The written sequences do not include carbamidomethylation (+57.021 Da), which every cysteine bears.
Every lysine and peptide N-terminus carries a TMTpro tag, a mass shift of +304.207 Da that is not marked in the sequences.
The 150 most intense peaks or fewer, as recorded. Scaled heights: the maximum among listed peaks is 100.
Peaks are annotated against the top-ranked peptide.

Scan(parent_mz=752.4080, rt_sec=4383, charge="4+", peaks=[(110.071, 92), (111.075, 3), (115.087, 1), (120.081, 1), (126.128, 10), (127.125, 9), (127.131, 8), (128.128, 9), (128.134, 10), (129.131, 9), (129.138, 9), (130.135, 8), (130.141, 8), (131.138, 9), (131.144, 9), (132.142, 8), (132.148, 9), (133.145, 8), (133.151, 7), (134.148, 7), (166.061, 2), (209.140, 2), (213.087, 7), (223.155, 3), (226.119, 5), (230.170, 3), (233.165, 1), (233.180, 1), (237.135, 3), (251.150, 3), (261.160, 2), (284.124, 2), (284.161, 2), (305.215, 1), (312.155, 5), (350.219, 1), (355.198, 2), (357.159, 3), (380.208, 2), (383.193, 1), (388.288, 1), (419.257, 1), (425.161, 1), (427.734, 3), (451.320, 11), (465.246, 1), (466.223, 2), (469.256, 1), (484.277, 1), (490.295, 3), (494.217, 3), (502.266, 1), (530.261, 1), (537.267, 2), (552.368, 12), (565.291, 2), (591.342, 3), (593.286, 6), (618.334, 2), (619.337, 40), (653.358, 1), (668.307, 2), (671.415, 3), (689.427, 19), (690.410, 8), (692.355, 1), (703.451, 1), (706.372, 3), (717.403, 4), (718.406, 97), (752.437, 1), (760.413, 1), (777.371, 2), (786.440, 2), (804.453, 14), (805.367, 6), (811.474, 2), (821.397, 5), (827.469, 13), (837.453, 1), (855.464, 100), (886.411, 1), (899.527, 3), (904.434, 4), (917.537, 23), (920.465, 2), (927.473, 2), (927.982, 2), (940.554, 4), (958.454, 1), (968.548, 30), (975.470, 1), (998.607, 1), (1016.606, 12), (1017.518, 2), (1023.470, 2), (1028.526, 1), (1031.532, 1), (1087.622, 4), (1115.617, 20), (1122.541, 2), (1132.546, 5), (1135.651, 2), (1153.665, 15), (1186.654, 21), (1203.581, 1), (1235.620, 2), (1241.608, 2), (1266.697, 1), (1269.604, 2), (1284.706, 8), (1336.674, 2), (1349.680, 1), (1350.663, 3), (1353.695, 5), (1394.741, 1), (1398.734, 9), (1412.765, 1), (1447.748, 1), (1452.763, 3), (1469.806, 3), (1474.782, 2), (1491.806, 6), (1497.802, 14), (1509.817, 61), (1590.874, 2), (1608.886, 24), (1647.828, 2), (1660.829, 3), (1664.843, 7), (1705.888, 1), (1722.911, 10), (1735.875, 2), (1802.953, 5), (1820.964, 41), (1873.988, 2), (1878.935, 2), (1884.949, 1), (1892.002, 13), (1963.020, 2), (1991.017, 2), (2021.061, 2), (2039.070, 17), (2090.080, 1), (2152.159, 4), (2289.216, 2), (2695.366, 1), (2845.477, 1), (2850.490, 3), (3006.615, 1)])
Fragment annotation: [(451.32, "y1"), (552.37, "y2"), (689.43, "y3"), (804.45, "y4"), (917.54, "y5"), (1016.61, "y6"), (1153.67, "y7"), (1284.71, "y8"), (1412.77, "y9"), (1509.82, "y10"), (1608.89, "y11"), (1820.96, "y13"), (1892.00, "y14"), (2039.07, "y15"), (2152.16, "y16"), (2289.22, "y17"), (419.26, "b2"), (490.30, "b3"), (619.34, "b4"), (718.41, "b5"), (855.46, "b6"), (968.55, "b7"), (1115.62, "b8"), (1186.65, "b9"), (1398.73, "b11"), (1497.80, "b12"), (1722.91, "b14"), (927.47, "b15(2+)"), (1991.02, "b16"), (2090.08, "b17"), (671.42, "y3-H2O"), (786.44, "y4-H2O"), (899.53, "y5-H2O"), (1135.65, "y7-H2O"), (1266.70, "y8-H2O"), (1491.81, "y10-H2O"), (1590.87, "y11-H2O"), (1802.95, "y13-H2O"), (1873.99, "y14-H2O"), (2021.06, "y15-H2O"), (837.45, "b6-H2O"), (1705.89, "b14-NH3"), (591.34, "a4"), (690.41, "a5"), (827.47, "a6"), (940.55, "a7"), (1087.62, "a8"), (1469.81, "a12"), (1963.02, "a16"), (3006.62, "p"), (209.14, "int(VH-CO)"), (213.09, "int(PD)"), (223.16, "int(HI-CO)"), (226.12, "int(PQ)"), (233.17, "int(IF-CO)"), (237.14, "int(VH)"), (251.15, "int(HI)"), (261.16, "int(IF)"), (284.12, "int(APD)"), (312.16, "int(PDV)"), (350.22, "int(VHI)"), (357.16, "int(PQM)"), (383.19, "int(APDV)"), (465.25, "int(HVID)"), (469.26, "int(HIFA)"), (494.22, "int(PQMH)"), (537.27, "int(PDVPQ)"), (593.29, "int(PQMHV)"), (668.31, "int(PDVPQM)"), (706.37, "int(PQMHVI)"), (110.07, "H immonium"), (120.08, "F immonium"), (305.22, "tag ion"), (126.13, "tag reporter"), (127.13, "tag reporter"), (127.13, "tag reporter"), (128.13, "tag reporter"), (128.13, "tag reporter"), (129.13, "tag reporter"), (129.14, "tag reporter"), (130.14, "tag reporter"), (130.14, "tag reporter"), (131.14, "tag reporter"), (131.14, "tag reporter"), (132.14, "tag reporter"), (132.15, "tag reporter"), (133.15, "tag reporter"), (133.15, "tag reporter"), (134.15, "tag reporter"), (111.08, "H immonium 13C"), (927.98, "b15(2+) 13C")]
Peptide matches:
* GGAEVHIFAPDVPQMHVIDHTK [very strong]
PTMs: only the fixed ones; Error: -0.4 ppm; Bond coverage: 19 of 21; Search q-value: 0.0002

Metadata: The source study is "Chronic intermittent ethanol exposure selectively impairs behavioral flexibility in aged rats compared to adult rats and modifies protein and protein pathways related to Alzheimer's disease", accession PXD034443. Source species: Rattus norvegicus. Sample details: material: hippocampus; time: young adult (8 weeks old at start); tmt mix: ethanol gavage and water gavage rats; fraction: 1. Digestion enzyme: trypsin. Note that the instrument was Q Exactive HF.